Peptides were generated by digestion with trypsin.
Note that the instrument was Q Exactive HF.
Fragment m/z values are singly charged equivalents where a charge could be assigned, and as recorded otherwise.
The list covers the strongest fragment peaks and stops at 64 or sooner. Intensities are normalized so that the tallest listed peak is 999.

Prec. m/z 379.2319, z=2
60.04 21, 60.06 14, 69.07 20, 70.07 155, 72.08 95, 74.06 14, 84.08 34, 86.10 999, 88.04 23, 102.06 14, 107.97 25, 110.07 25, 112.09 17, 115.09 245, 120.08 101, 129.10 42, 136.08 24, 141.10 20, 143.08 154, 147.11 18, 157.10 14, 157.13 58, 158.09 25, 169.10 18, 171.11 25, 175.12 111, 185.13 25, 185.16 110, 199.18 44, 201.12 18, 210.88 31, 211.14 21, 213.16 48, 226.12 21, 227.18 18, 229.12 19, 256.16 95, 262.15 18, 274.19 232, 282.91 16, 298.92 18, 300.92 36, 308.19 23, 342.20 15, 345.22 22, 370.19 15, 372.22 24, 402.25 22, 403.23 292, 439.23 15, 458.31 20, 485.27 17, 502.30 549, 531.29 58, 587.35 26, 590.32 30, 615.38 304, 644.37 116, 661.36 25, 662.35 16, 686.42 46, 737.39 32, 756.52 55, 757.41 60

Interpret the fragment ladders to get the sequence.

Precursor neutral mass is 756.449 Da (m/z 379.2319, charge state 2+).

y ladder from the C-terminus, baseline water + proton = 19.018:
y1 175.12: +156.10 = R
y2 274.19: +99.07 = V
y3 345.22: +71.03 = A
y4 458.31: +113.09 = L/I
y5 587.35: +129.04 = E
y6 644.37: +57.02 = G
Remainder from the last y ion to MH+: 113.09 = L/I

The matched peptide is IGEIAVR, calculated mass 756.449 Da. Caveat: nothing in these steps tells L from I.

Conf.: 0.99
Fragment matches:
* 175.12 = y1
* 274.19 = y2
* 345.22 = y3
* 458.31 = y4
* 587.35 = y5
* 644.37 = y6
* 171.11 = b2
* 158.09 = y1-17
* 72.08 = immonium V
* 86.10 = immonium L/I
* 102.06 = immonium E
* 112.09 = immonium R-17